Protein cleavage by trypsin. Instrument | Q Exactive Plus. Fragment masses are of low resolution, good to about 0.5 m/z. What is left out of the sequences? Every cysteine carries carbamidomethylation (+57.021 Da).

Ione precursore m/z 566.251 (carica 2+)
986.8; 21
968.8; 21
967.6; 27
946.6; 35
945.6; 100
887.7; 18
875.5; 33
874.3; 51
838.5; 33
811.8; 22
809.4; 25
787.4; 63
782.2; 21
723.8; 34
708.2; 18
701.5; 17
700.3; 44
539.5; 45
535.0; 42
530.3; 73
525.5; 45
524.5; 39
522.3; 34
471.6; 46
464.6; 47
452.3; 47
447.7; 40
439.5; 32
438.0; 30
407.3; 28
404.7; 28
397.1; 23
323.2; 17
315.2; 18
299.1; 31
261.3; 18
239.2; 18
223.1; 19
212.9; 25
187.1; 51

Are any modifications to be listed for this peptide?
No modifications to list.

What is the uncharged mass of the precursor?
1130.487 Da, found by subtracting 1.00728 from the m/z and multiplying the difference by 2.

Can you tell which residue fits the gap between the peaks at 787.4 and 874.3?
The residue mass of serine (S) is 87.0, which matches the gap of 86.9.

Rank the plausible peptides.
DAASSEFYNK
Est. probability: 0.99
Also possible: nothing close

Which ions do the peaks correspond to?
261.3 y2; 700.3 y5; 787.4 y6; 874.3 y7; 438.0 y7(2+); 945.6 y8; 187.1 b2; 708.2 b7; 701.5 y5 13C; 946.6 y8 13C

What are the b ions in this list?
b2 and b7.

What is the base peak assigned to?
m/z 945.6 = y8; the last 8 residues (ASSEFYNK), charge 1+.

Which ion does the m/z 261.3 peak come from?
m/z 261.3 is due to y2, that is, the last 2 residues (NK), charge 1+.